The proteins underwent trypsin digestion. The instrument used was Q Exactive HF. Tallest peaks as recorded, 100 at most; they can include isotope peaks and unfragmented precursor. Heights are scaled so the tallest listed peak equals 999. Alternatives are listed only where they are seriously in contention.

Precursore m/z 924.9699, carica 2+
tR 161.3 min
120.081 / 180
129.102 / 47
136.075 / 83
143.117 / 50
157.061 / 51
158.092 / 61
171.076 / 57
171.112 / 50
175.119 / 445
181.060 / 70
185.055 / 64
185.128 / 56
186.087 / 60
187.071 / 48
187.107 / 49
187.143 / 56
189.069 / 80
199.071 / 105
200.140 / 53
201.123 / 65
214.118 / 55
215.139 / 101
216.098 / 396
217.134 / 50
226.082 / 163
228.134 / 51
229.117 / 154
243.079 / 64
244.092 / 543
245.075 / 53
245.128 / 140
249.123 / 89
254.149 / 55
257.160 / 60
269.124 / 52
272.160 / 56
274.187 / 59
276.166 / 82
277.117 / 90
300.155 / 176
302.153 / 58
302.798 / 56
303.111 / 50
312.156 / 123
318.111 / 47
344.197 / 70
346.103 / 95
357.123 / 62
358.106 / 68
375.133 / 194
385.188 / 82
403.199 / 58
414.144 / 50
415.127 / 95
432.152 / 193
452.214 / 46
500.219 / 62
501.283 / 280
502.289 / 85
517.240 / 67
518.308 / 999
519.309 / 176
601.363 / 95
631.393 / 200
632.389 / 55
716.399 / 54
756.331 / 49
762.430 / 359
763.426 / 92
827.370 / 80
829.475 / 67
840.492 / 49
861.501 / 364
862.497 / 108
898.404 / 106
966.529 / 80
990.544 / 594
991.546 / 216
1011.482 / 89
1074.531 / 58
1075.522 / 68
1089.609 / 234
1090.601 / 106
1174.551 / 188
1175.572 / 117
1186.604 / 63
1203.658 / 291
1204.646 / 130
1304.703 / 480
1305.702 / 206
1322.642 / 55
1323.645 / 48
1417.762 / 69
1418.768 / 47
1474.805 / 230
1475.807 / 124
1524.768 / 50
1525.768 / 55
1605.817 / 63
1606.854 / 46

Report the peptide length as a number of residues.
Number of residues: 16.

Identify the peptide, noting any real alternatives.
#1 NEMGLTNVEVMIPFVR (99%)

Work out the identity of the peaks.
immonium F (120.08); internal GL-CO (143.12); y1-NH3 (158.09); internal GL (171.11); y1 (175.12); internal LT-CO (187.14); internal MG (189.07); internal VE-CO (201.12); internal NV (214.12); internal LT (215.14); a2 (216.10); internal PF-CO (217.13); b2-H2O (226.08); internal VE (229.12); b2 (244.09); internal PF (245.13); internal GLT-H2O (254.15); y2-NH3 (257.16); internal GLT (272.16); y2 (274.19); internal MGL (302.15); internal EMG (318.11); internal PFV (344.20); b3-H2O (357.12); b3-NH3 (358.11); b3 (375.13); internal MGLT (403.20); b4-H2O (414.14); b4-NH3 (415.13); b4 (432.15); y4-NH3 (501.28); y4-NH3 isotope (502.29); y4 (518.31); y4 isotope (519.31); y5 (631.39); y6 (762.43); y7 (861.50); y7 isotope (862.50); y8 (990.54); y8 isotope (991.55); y9 (1089.61); y10 (1203.66); y11 (1304.70); y11 isotope (1305.70); y13 (1474.81); y13 isotope (1475.81)
Probable second peptide in the scan: FEANNVYLAAMYGETR/2 at m/z 924.93, with y2 (276.17); b2 (277.12); y6 (756.33); y7 (827.37); y8 (898.40); y10 (1174.55)